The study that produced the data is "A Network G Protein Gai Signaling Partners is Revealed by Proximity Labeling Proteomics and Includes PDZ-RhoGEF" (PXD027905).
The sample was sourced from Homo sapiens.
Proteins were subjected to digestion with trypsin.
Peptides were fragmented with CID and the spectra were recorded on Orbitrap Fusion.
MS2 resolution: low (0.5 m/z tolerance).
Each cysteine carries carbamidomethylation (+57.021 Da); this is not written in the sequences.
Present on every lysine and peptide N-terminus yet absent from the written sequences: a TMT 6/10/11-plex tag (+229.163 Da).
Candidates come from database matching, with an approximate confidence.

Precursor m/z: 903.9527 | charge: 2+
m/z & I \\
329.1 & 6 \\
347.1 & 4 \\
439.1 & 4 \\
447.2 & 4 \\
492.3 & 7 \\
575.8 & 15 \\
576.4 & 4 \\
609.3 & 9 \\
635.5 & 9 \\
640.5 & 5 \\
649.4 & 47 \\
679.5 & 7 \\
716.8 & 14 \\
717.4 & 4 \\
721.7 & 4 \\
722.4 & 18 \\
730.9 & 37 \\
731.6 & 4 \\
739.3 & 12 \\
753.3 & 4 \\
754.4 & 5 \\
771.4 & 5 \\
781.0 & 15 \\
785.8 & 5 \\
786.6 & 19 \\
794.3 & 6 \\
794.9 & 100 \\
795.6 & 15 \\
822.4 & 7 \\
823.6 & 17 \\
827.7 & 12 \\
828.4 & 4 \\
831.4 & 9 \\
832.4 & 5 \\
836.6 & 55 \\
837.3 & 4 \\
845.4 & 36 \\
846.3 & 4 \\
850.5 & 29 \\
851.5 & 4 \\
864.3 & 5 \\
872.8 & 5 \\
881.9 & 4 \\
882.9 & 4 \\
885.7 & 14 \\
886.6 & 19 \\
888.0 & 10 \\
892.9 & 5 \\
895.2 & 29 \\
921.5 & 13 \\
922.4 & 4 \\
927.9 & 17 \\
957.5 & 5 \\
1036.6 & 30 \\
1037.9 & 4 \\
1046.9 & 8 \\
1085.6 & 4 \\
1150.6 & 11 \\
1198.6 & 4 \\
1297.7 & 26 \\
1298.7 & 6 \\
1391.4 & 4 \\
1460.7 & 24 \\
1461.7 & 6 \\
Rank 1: QNHLQADNFYQTV
Match probability: 0.99
Also possible: none close
Modifications: only the fixed ones; Calculated monoisotopic mass: 1805.8900 Da; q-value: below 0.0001; Taxon: Homo sapiens
Explained peaks:
329.1,y3-18
347.1,y3
492.3,y4-18
575.8,b8^2
609.3,b3
649.4,b9^2
722.4,b4
730.9,b10^2
753.3,y6-18
754.4,y6-17
771.4,y6
794.9,b11^2
836.6,b12-18^2
845.4,b12^2
850.5,b5
851.5,b5+i
886.6,y7
895.2,prec-18^2
921.5,b6
922.4,b6+i
957.5,y8
1036.6,b7
1085.6,y9
1150.6,b8
1198.6,y10
1297.7,b9
1298.7,b9+i
1460.7,b10
1461.7,b10+i